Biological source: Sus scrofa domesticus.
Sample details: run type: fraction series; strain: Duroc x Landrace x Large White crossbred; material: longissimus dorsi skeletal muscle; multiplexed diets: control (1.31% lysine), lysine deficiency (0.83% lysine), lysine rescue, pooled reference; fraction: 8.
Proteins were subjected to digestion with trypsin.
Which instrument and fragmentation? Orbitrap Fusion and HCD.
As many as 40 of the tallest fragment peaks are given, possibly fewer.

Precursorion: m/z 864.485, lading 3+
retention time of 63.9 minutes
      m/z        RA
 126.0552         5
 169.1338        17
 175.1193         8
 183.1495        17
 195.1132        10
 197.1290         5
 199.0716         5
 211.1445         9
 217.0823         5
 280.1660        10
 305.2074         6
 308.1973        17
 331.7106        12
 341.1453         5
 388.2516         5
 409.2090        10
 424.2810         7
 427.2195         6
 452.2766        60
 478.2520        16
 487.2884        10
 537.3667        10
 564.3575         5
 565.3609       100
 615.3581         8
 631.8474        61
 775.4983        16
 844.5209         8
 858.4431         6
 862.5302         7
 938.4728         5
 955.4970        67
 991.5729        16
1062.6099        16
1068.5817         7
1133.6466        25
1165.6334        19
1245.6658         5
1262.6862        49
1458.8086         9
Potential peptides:
1. [+304.2054]-FIPLSEAAPVPPIPNEQQLAR [99%]
Modified residues: an iTRAQ 8-plex tag on the N-terminus | Molecular formula: C112[13C]7H191N30[15N]O33 | Calculated mass: 2590.4426 Da | Order not shown by the fragments: P3-L4, P9-V10, N15-E16, Q17-A20
Fragment assignments: 565.3609 (b2) | 955.4970 (y8) | 631.8474 (y11 2+) | 452.2766 (b1) | 1262.6862 (y11) | 1133.6466 (b8) | 1165.6334 (y10) | 169.1338 (int(PV-CO)) | 183.1495 (int(IP-CO)) | 308.1973 (int(PPI)) | 991.5729 (b6) | 1062.6099 (b7) | 478.2520 (y8 2+) | 775.4983 (b4) | 537.3667 (a2) | 195.1132 (int(PP)) | 211.1445 (int(IP)) | 1458.8086 (y13) | 615.3581 (y5) | 175.1193 (y1) | 844.5209 (b5-H2O) | 862.5302 (b5) | 1068.5817 (y9) | 858.4431 (y7) | 427.2195 (int(PLSE)) | 1245.6658 (y11-NH3) | 197.1290 (int(PV)) | 217.0823 (int(SE)) | 938.4728 (y8-NH3) | 199.0716 (int(SE-H2O)) | 341.1453 (int(PNE))